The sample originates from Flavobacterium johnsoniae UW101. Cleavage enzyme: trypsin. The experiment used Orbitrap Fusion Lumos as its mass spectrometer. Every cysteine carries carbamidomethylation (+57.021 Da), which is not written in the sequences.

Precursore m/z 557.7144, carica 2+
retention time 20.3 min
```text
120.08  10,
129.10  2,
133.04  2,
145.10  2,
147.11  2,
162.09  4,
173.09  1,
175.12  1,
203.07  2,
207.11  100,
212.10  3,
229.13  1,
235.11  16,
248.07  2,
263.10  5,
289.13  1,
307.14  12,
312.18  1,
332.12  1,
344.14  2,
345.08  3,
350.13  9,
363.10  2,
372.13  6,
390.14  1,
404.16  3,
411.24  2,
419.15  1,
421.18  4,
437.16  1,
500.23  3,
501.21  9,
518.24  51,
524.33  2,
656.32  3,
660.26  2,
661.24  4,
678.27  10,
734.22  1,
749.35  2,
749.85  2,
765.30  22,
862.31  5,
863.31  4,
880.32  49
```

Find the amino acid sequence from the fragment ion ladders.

The precursor ion at m/z 557.7144 carries charge 2+, so its neutral mass is 1113.414 Da.

The y ladder begins at 19.018 (water plus a proton) and is read from the C-terminus:
y1 147.11: +128.09 = K
y2 307.14: +160.03 = C(+57.02)
y3 421.18: +114.04 = N
y4 518.24: +97.06 = P
y5 678.27: +160.03 = C(+57.02)
y6 765.30: +87.03 = S
y7 880.32: +115.02 = D
MH+ exceeds the last y ion by 234.10, corresponding to tentatively A + Y, or F + S, or H + P, order unknown

b ladder, read from the N-terminal end, beginning with a proton (1.007):
b2 235.11: +234.10 = tentatively A + Y, or F + S, or H + P, order unknown
b3 350.13: +115.02 = D
b4 437.16: +87.03 = S

Combined: [234.10 Da]DSCPNCK. These steps give only the mass of each gap.

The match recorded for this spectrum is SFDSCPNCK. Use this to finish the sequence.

SF weighs 234.100, for the gap of 234.10.
Calculated mass 1113.422 Da; observed 1113.414 Da.

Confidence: 0.99
Peak annotations:
m/z 120.08: F immonium
m/z 129.10: y1-H2O
m/z 133.04: C(cam) immonium
m/z 147.11: y1
m/z 203.07: int(DS)
m/z 207.11: a2
m/z 212.10: int(PN)
m/z 235.11: b2
m/z 248.07: int(SC)
m/z 263.10: int(FD)
m/z 289.13: y2-H2O
m/z 307.14: y2
m/z 332.12: b3-H2O
m/z 345.08: int(DSC-H2O)
m/z 350.13: b3
m/z 363.10: int(DSC)
m/z 372.13: int(CPN)
m/z 404.16: y3-NH3
m/z 419.15: b4-H2O
m/z 421.18: y3
m/z 437.16: b4
m/z 500.23: y4-H2O
m/z 501.21: y4-NH3
m/z 518.24: y4
m/z 661.24: y5-NH3
m/z 678.27: y5
m/z 765.30: y6
m/z 862.31: y7-H2O
m/z 863.31: y7-NH3
m/z 880.32: y7